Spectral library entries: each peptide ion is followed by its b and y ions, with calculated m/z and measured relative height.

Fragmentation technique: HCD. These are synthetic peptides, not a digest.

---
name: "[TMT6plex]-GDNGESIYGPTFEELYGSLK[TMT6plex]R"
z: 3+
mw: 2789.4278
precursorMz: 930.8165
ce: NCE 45
data:
  - [175.119, 24, "y1"]
  - [287.192, 8, "b1"]
  - [395.261, 2, "y5^2"]
  - [402.219, 37, "b2"]
  - [476.793, 3, "y6^2"]
  - [516.262, 19, "b3"]
  - [532.377, 2, "y2"]
  - [533.335, 2, "y7^2"]
  - [573.283, 28, "b4"]
  - [597.856, 2, "y8^2"]
  - [645.461, 2, "y3"]
  - [702.326, 66, "b5"]
  - [732.493, 4, "y4"]
  - [789.358, 100, "b6"]
  - [789.514, 13, "y5"]
  - [902.442, 38, "b7"]
  - [952.578, 16, "y6"]
  - [1122.526, 17, "b9"]
  - [1194.704, 10, "y8"]
  - [1323.747, 7, "y9"]
  - [1470.815, 4, "y10"]
  - [1571.863, 3, "y11"]
  - [1725.937, 3, "y13"]

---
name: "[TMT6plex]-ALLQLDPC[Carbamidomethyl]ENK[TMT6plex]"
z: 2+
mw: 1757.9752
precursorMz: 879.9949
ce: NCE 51
data:
  - [301.207, 100, "b1"]
  - [376.276, 6, "y1"]
  - [414.291, 48, "b2"]
  - [490.319, 4, "y2"]
  - [527.375, 13, "b3"]
  - [619.361, 1, "y3"]
  - [655.434, 4, "b4"]
  - [779.392, 1, "y4"]

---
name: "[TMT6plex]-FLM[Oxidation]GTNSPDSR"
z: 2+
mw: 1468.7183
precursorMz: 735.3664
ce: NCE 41
data:
  - [175.119, 33, "y1"]
  - [262.151, 100, "y2"]
  - [377.178, 2, "y3"]
  - [377.239, 38, "b1"]
  - [474.231, 14, "y4"]
  - [490.323, 23, "b2"]
  - [561.263, 5, "y5"]
  - [637.358, 2, "b3"]
  - [675.306, 10, "y6"]
  - [776.353, 2, "y7"]
  - [833.375, 12, "y8"]

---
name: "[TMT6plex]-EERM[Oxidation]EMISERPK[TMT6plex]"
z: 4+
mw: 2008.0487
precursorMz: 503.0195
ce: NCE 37
data:
  - [237.168, 26, "y2^2"]
  - [315.218, 26, "y3^2"]
  - [322.682, 27, "b3^2"]
  - [359.213, 32, "b1"]
  - [376.276, 29, "y1"]
  - [379.740, 5, "y4^2"]
  - [396.200, 3, "b4^2"]
  - [423.256, 34, "y5^2"]
  - [460.721, 9, "b5^2"]
  - [473.328, 100, "y2"]
  - [479.798, 47, "y6^2"]
  - [488.255, 22, "b2"]
  - [507.941, 4, "y10^3"]
  - [512.916, 6, "b10^3"]
  - [526.241, 8, "b6^2"]
  - [545.318, 47, "y7^2"]
  - [550.955, 7, "y11^3"]
  - [582.783, 6, "b7^2"]
  - [609.839, 36, "y8^2"]
  - [626.299, 5, "b8^2"]
  - [690.820, 4, "b9^2"]
  - [817.397, 6, "b11^2"]

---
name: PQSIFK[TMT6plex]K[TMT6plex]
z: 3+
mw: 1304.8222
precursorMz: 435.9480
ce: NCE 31
data:
  - [226.119, 15, "b2"]
  - [313.151, 4, "b3"]
  - [367.270, 8, "y2^2"]
  - [376.276, 13, "y1"]
  - [440.805, 21, "y3^2"]
  - [497.347, 14, "y4^2"]
  - [540.863, 100, "y5^2"]
  - [604.892, 38, "y6^2"]